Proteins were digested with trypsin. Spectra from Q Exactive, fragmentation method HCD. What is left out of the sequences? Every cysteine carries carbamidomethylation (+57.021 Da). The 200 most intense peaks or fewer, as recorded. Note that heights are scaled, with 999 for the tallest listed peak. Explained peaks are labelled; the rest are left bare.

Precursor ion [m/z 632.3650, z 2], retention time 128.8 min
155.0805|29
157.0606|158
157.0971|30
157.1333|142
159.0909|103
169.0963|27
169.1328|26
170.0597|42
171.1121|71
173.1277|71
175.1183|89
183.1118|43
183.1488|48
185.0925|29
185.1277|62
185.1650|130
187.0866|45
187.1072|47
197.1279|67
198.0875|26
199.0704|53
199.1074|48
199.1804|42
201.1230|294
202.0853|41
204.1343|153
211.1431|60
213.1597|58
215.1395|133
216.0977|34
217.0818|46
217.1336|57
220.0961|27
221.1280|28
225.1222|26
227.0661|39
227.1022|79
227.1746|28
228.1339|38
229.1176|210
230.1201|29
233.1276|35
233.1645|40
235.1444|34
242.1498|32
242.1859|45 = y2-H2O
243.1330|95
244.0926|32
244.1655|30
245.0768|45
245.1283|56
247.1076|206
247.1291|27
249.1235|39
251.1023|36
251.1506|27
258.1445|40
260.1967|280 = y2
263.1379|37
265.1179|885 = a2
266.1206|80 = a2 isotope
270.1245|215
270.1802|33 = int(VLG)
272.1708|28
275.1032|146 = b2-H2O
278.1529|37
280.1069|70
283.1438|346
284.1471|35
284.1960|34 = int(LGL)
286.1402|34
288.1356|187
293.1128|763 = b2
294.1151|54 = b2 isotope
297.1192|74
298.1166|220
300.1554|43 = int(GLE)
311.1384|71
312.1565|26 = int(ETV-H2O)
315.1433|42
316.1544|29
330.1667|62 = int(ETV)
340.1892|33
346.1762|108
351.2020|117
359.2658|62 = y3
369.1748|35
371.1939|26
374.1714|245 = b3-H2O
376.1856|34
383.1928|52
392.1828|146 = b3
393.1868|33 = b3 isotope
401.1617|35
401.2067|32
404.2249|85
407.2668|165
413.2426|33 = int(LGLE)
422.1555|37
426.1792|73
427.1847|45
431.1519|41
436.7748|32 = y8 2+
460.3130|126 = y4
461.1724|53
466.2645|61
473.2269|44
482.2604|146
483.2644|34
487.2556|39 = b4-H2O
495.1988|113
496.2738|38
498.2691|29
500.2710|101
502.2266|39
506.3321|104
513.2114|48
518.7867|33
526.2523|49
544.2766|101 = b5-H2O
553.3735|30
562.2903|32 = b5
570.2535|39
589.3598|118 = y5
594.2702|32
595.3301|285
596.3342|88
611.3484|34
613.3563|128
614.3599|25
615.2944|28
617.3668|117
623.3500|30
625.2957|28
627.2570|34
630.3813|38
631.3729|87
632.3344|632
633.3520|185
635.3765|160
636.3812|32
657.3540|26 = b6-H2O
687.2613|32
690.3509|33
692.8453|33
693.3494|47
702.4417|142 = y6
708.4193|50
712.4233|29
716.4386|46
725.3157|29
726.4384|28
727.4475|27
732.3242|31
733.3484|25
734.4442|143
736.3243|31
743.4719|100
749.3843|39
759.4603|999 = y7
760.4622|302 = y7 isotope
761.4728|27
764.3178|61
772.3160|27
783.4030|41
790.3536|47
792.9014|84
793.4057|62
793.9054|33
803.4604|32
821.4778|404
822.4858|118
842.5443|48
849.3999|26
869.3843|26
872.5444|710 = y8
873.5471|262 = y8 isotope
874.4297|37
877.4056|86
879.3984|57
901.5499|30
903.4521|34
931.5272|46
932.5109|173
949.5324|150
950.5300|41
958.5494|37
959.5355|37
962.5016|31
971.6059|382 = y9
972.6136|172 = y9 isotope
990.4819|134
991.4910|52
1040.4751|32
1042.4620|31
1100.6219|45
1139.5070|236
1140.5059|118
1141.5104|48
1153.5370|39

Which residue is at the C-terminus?
Lysine (K)

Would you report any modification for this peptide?
No.

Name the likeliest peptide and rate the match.
1. EYVLGLETVIK | 99%

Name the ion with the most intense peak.
That peak, m/z 759.4603, is y7: the last 7 residues (GLETVIK), charge 1+.

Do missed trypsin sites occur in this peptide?
No missed sites.

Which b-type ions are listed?
b2, b3 and b5.

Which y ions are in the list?
y2, y3, y4, y5, y6, y7, y8 and y9.